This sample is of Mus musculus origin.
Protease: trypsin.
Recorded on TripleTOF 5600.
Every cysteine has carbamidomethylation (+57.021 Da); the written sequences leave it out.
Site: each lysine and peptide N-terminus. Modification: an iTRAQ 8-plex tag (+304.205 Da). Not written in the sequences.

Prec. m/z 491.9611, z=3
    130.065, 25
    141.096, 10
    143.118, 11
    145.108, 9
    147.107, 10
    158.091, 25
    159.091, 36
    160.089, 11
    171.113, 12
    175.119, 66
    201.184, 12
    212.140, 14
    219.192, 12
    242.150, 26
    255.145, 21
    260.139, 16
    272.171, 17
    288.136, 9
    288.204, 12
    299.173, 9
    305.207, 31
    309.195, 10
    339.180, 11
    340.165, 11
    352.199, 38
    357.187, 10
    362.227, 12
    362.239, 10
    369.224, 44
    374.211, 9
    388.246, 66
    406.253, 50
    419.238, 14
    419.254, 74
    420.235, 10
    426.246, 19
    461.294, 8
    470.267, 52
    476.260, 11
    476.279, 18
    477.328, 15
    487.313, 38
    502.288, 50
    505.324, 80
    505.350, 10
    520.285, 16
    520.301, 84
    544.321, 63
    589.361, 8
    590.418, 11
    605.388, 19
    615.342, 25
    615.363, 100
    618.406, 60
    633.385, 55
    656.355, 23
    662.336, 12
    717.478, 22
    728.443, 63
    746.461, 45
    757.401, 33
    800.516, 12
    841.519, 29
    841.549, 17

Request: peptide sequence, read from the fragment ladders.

Neutral mass 1472.861 Da (precursor m/z 491.9611, 3+).

y series, C-terminal residue first, counted from water plus a proton (19.018):
y1 175.119: +156.101 = R
y2 272.171: +97.052 = P
y3 369.224: +97.053 = P
y4 470.267: +101.043 = T
y5 656.355: +186.088 = W
y6 757.401: +101.046 = T
MH+ exceeds the last y ion by 716.47, corresponding to a gap (residues unknown)

b-ion ladder, read starting at the N-terminus, from a single proton (1.007):
b1 406.253: +405.246 = T with the terminal +304.21
b2 505.324: +99.071 = V
b3 618.406: +113.082 = L/I
b4 717.478: +99.072 = V

The sequence assigned to this spectrum is TVLVTWTPPR, and its computed mass is 1472.866 Da. These steps cannot tell L from I.

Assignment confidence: 0.99
Annotated peaks: y1 (175.119), y2 (272.171), y3 (369.224), y4 (470.267), y5 (656.355), y6 (757.401), b1 (406.253), b2 (505.324), b3 (618.406), b4 (717.478), y1-17 (158.091), y2-17 (255.145), y3-17 (352.199), y8-18(2+) (476.279), b2-18 (487.313), b5-18 (800.516), a2 (477.328), a3 (590.418), imm. W (159.091)